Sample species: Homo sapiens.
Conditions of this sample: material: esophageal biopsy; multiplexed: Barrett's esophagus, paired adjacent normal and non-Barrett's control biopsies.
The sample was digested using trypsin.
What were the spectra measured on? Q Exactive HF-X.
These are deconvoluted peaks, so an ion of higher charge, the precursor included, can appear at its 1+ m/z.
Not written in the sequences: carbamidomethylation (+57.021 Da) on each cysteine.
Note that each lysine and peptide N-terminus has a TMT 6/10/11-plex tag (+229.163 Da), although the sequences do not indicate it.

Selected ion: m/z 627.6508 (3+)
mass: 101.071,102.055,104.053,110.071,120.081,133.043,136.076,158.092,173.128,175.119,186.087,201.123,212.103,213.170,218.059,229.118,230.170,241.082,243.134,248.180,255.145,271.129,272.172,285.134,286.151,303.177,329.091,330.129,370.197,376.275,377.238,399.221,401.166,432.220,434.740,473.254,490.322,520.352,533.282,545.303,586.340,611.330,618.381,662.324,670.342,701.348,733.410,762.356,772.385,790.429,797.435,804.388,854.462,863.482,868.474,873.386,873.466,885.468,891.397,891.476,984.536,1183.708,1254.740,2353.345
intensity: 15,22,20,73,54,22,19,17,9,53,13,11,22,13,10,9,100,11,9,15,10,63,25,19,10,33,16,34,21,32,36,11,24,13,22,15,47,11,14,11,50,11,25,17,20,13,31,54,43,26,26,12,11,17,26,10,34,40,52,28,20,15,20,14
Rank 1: FLQDGTVEGCLEQR [99%]
PTMs: only the fixed ones | Explained intensity: 44% | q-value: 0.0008 | Protein: C2 domain-containing protein 5 (C2CD5, Q86YS7) | Residues: 440-453 | Observed mass: 1879.931 Da | Order not shown by the fragments: G9-C10
Matched peaks: 175.119 [y(1)], 303.177 [y(2)], 432.220 [y(3)], 545.303 [y(4)], 762.356 [y(6)], 891.397 [y(7)], 377.238 [b(1)], 490.322 [b(2)], 618.381 [b(3)], 733.410 [b(4)], 790.429 [b(5)], 891.476 [b(6)], 158.092 [y(1)-NH3], 286.151 [y(2)-NH3], 873.386 [y(7)-H2O], 873.466 [b(6)-H2O], 863.482 [a(6)], 101.071 [imm Q], 102.055 [imm E], 120.081 [imm F], 133.043 [imm C(cam)], 230.170 [tag ion]